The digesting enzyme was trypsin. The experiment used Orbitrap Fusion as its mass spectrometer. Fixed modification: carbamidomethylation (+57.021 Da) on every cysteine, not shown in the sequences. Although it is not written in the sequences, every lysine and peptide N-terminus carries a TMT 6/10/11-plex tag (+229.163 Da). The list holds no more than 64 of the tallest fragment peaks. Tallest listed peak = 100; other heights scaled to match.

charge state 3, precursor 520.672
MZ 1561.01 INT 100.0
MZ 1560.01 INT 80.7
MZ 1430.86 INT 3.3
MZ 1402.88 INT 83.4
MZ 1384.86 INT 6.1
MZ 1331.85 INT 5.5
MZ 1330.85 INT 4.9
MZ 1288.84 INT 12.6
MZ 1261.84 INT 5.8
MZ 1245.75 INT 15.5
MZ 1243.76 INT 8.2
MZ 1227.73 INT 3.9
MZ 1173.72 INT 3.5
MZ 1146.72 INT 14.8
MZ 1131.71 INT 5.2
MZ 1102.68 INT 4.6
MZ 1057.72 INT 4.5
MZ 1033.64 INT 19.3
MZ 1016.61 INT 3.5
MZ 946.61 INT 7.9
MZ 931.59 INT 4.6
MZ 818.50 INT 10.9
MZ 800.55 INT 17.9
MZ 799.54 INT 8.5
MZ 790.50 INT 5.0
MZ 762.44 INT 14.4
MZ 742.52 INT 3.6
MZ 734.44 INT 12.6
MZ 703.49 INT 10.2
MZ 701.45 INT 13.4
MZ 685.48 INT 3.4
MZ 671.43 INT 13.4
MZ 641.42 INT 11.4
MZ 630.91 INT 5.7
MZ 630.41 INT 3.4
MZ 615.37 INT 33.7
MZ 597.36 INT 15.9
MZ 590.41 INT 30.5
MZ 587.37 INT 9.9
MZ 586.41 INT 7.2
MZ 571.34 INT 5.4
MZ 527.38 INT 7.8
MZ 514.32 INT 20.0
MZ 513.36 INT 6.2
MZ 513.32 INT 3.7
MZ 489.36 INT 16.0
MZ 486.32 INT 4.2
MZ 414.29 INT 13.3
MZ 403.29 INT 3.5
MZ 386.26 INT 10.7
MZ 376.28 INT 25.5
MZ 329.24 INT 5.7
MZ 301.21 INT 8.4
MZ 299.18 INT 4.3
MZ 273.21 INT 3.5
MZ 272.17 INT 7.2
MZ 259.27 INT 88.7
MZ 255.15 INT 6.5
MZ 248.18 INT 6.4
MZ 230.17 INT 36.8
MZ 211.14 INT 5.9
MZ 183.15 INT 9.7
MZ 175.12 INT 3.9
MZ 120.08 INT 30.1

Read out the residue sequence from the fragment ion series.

The neutral mass is 1558.994 Da for the 3+ precursor at m/z 520.672.

y-ion ladder, read starting at the C-terminus, from H2O plus a proton (19.018):
y1 175.12: +156.10 = R
y2 272.17: +97.05 = P
y4 742.52: +470.35 = perhaps K(+229.16) + L/I (order unknown)
y6 946.61: +204.09 = perhaps F + G (order unknown)
y7 1033.64: +87.03 = S
y8 1146.72: +113.08 = L/I
Final y -> MH+: 413.28 = perhaps A + L/I, after taking off the terminal +229.16 (order unknown)

b ladder, starting at 1.007 for a proton, read from the N-terminus:
b1 301.21: +300.20 = A with the terminal +229.16
b2 414.29: +113.08 = L/I
b3 527.38: +113.09 = L/I
b5 671.43: +144.05 = perhaps G + S (order unknown)
b6 818.50: +147.07 = F
b7 931.59: +113.09 = L/I
b8 1288.84: +357.25 = K(+229.16)
From the final b ion to the whole peptide (MH+ minus water): 253.15 = perhaps P + R (order unknown)

From b 671.43, y 946.61 and the neutral mass: 57.03 = G

Peptide match ALLSGFLKPR; calc. mass 1558.996 Da. Note that the steps do not separate L from I.

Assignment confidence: 99%
Peak identities:
120.08: imm(F)
175.12: y1
230.17: tag ion
255.15: y2-NH3
272.17: y2
273.21: a1
301.21: b1
414.29: b2
527.38: b3
630.41: y9 2+
671.43: b5
742.52: y4
790.50: a6
818.50: b6
931.59: b7
946.61: y6
1016.61: y7-NH3
1033.64: y7
1146.72: y8
1288.84: b8
1560.01: parent
1561.01: parent iso1
Probably co-isolated: VGQTFPLTIK, charge 3, m/z 521.33; its peaks: y1 376.28, b2 386.26, y2 489.36, b3 514.32, y3 590.41, b4 615.37, y4 703.49, b5 762.44, y5 800.55